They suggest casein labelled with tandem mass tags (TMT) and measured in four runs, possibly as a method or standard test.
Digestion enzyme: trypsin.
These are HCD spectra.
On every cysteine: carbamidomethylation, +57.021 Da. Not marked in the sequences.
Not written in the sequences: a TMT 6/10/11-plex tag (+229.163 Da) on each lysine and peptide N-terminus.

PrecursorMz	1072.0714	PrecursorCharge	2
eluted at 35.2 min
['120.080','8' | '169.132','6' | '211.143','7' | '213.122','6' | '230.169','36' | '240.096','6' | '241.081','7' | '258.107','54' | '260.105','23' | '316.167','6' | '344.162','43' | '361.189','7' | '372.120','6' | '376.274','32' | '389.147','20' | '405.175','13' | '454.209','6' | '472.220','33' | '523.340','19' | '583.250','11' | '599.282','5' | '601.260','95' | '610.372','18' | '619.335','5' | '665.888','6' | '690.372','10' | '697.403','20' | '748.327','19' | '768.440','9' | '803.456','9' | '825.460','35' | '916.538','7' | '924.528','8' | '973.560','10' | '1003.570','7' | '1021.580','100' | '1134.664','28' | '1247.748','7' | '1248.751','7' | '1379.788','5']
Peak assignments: y_1 376.274 | y_2 523.340 | y_3 610.372 | y_4 697.403 | y_5 768.440 | y_6 825.460 | y_7 924.528 | y_8 1021.580 | y_9 1134.664 | y_10 1247.748 | y_8-H2O 1003.570 | int QEF 405.175 | F immonium 120.080 | whole tag 230.169 | y_10 iso1 1248.751
Candidates:
1. MQEFMILPVGASSFK | 90%
PTMs: only the fixed ones
Intensity explained: 46%
Bond coverage: 10 of 14
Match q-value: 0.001
Neutral mass: 2142.128 Da
Peptide ends: one end was not made by the enzyme
Order not shown by the fragments: M1-M5